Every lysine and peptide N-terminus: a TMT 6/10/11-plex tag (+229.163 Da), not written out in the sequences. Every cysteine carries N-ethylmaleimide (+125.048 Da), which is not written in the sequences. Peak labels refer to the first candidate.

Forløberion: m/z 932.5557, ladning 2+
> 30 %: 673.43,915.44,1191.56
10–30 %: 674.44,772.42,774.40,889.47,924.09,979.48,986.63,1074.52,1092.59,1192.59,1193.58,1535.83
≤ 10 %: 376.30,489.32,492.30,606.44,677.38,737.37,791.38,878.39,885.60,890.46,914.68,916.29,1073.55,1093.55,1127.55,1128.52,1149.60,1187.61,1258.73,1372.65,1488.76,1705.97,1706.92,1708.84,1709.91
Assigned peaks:
673.43 y4
1191.56 b9
1092.59 b8
772.42 y5
774.40 b5-NH3
979.48 b7
1192.59 b9 isotope
674.44 y4 isotope
1535.83 y12
1074.52 b8-H2O
986.63 y7
878.39 b6
791.38 b5
606.44 b3
885.60 y6
376.30 y1
1488.76 b12
1187.61 y9
1372.65 y11
1073.55 y8
492.30 b2
1258.73 y10
677.38 b4
1093.55 b8 isotope
489.32 y2
Likeliest peptide: VYNANSTIVPSLK
Posterior probability: 99%
Mods: only the fixed ones; Intensity explained: 72%; Cleavages seen: 11 of 12; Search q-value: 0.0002; Species: Mus musculus; Neutral mass: 1863.097 Da; Stretches of unproven order: P10-S11

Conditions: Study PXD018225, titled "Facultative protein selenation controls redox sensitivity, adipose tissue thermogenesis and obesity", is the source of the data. Sample from Mus musculus. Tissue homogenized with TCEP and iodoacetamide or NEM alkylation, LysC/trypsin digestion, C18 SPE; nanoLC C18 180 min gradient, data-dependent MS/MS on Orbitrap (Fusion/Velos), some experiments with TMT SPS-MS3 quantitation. Proteins were digested with trypsin. Acquisition: CID on LTQ Orbitrap Velos. Expect fragment mass errors of up to 0.5 m/z.